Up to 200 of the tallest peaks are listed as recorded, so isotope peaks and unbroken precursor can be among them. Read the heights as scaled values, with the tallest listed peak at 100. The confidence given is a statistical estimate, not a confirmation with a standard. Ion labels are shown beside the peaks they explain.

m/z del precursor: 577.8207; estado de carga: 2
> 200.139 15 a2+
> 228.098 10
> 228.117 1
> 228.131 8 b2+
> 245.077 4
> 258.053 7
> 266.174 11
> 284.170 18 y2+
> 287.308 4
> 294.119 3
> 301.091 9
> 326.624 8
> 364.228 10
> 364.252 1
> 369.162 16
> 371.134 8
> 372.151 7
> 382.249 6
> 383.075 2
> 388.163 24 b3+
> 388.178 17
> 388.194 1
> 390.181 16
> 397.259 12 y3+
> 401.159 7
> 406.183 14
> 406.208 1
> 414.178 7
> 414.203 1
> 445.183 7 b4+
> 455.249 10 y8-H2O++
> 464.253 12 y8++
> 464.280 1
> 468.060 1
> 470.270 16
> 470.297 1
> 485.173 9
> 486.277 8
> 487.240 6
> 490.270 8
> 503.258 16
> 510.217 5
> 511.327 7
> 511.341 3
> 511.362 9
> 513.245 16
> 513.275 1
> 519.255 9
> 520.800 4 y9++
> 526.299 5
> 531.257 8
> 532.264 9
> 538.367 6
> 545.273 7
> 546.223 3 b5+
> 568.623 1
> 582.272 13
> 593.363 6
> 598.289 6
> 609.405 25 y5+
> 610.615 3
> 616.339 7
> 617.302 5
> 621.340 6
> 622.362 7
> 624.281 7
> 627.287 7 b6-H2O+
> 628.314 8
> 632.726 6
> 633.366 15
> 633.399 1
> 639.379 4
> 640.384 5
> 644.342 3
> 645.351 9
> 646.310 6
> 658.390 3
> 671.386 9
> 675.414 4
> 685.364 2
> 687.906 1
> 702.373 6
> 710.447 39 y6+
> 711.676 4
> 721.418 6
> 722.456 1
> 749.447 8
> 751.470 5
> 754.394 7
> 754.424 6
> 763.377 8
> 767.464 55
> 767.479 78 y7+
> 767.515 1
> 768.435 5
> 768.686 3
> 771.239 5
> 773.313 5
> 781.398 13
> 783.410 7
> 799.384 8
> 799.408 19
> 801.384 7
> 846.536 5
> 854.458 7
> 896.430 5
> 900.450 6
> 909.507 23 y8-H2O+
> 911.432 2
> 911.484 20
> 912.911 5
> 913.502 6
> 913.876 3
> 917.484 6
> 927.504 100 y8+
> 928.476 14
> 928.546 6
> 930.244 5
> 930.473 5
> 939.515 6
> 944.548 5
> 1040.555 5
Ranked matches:
1. [Carbamidomethyl]-GLC[Carbamidomethyl]GTVLIHK (prob. 80%)
2. anything else (prob. 20%)
Observed mass: 1153.627 Da

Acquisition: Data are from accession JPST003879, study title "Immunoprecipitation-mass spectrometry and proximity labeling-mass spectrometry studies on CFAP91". The sample material stems from Mus musculus. The study asks which proteins interact with or lie close to the radial spoke 3 protein CFAP91 in mouse testis and sperm. Testis lysates from wild-type mice and from Cfap91 knockout mice rescued with a CFAP91-BioID2-3xFLAG transgene were immunoprecipitated with anti-FLAG. Sperm from the same genotypes were biotin-labelled and streptavidin pull-downs were analysed by LC-MS/MS. Conditions of this sample: method: nanoLC-MS/MS, timsTOF Pro. Protease: trypsin.